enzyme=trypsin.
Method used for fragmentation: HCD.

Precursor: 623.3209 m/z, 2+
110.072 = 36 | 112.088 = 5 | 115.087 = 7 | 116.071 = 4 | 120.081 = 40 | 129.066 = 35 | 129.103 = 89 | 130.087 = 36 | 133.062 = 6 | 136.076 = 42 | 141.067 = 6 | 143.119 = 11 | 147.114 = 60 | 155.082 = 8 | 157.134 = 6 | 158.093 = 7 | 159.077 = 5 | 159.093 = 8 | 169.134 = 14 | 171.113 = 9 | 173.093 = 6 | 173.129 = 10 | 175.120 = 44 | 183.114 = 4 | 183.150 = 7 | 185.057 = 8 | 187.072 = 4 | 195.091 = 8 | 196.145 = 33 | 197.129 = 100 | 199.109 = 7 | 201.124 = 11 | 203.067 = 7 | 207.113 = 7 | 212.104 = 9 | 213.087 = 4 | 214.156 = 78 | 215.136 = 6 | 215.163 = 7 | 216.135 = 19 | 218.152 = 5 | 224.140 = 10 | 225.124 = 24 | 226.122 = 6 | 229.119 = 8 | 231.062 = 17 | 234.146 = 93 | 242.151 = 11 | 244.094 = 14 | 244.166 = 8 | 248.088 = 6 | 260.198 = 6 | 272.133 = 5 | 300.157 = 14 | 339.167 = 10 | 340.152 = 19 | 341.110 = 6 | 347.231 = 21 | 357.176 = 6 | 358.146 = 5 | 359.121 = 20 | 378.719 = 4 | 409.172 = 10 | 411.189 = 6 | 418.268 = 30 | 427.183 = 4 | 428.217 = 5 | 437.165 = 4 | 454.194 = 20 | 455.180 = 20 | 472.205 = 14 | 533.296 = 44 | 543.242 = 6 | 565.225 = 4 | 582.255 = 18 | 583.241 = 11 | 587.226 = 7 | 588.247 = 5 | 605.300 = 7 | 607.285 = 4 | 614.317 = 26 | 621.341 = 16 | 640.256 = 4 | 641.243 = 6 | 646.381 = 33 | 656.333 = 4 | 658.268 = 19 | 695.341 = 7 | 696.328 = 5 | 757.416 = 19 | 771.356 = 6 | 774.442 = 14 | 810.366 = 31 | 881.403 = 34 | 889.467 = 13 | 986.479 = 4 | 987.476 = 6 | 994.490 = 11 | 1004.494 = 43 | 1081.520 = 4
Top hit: QIDDQIDAISK
Probability: 0.99
Mass error: +1.9 ppm
Matched intensity: 61%
Cleavages seen: 9 of 10
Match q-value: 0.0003
Peaks accounted for:
mz,ion
147.114,y1
234.146,y2
347.231,y3
418.268,y4
533.296,y5
646.381,y6
774.442,y7
889.467,y8
1004.494,y9
242.151,b2
357.176,b3
472.205,b4
129.103,y1-H2O
130.087,y1-NH3
216.135,y2-H2O
757.416,y7-NH3
378.719,y7-H2O++
986.479,y9-H2O
987.476,y9-NH3
224.140,b2-H2O
225.124,b2-NH3
339.167,b3-H2O
340.152,b3-NH3
454.194,b4-H2O
455.180,b4-NH3
582.255,b5-H2O
583.241,b5-NH3
695.341,b6-H2O
696.328,b6-NH3
810.366,b7-H2O
881.403,b8-H2O
994.490,b9-H2O
1081.520,b10-H2O
214.156,a2
614.317,p-H2O++
159.077,int. DA-CO
173.129,int. IS-CO
183.114,int. IS-H2O
187.072,int. DA
201.124,int. IS
203.067,int. DD-CO
229.119,int. ID
231.062,int. DD
244.094,int. DQ
300.157,int. IDA
359.121,int. DDQ
428.217,int. QIDA